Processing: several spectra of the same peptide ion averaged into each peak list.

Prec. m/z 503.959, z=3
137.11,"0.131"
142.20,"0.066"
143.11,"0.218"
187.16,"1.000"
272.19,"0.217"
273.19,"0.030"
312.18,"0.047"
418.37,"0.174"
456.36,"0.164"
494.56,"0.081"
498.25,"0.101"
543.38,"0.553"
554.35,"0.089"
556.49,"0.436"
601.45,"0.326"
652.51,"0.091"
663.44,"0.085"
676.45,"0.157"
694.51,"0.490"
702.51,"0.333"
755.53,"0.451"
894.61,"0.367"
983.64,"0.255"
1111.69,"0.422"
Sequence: ALTLGADLVIHSATK
Est. probability: 90%
Other candidates: n/a
Explained intensity: 43%
Bond coverage: 5 of 14
Peak labels:
137.11,"0.131" <?>
142.20,"0.066" <?>
143.11,"0.218" <?>
187.16,"1.000" <?>
272.19,"0.217" <y5 2+>
273.19,"0.030" <?>
312.18,"0.047" <?>
418.37,"0.174" <?>
456.36,"0.164" <b5>
494.56,"0.081" <?>
498.25,"0.101" <precursor-H2O 3+>
543.38,"0.553" <y5>
554.35,"0.089" <?>
556.49,"0.436" <y11 2+>
601.45,"0.326" <?>
652.51,"0.091" <?>
663.44,"0.085" <y13 2+>
676.45,"0.157" <?>
694.51,"0.490" <?>
702.51,"0.333" <?>
755.53,"0.451" <y7 or b8>
894.61,"0.367" <?>
983.64,"0.255" <y9>
1111.69,"0.422" <y11>

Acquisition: The analysed material came from Zea mays. Fragmentation by HCD. Fragment tolerance: 0.5 m/z.